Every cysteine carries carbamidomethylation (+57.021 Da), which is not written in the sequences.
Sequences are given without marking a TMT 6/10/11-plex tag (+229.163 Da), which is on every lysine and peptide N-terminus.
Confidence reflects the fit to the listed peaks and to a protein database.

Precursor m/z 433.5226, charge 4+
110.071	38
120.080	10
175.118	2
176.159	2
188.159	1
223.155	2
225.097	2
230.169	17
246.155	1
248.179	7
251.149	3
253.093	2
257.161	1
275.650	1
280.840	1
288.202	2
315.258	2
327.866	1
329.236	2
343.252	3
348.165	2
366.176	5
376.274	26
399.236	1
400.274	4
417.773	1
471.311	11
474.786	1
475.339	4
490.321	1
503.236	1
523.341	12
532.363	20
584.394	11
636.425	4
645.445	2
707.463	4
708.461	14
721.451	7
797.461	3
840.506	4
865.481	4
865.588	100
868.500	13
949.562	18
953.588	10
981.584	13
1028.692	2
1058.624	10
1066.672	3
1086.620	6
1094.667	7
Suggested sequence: VAALHLDHLGVK
Match confidence: almost certain, 99%
Mods: only the fixed ones
Formula: C74[13C]8H137N19[15N]2O19
Monoisotopic mass: 1730.0609 Da
Matched intensity: 43%
Bond coverage: 11 of 11
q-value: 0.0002
Taxon: Nematostella vectensis
Annotated peaks: imm(H) = 110.071; y1 = 376.274; y3 = 532.363; b7 = 949.562; cleaved tag = 230.169; b3 = 471.311; b4 = 584.394; a8 = 1058.624; b5 = 721.451; b8 = 1086.620; internal HLD = 366.176; b2 = 400.274; y2 = 475.339; y4 = 645.445; b1 = 329.236; b6(2+) = 417.773; internal HLDH = 503.236

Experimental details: The analysed material came from Nematostella vectensis. The sample: material: decellularized mesoglea (extracellular matrix). Protease for the digest: trypsin. Mass spectrometer used: Q Exactive.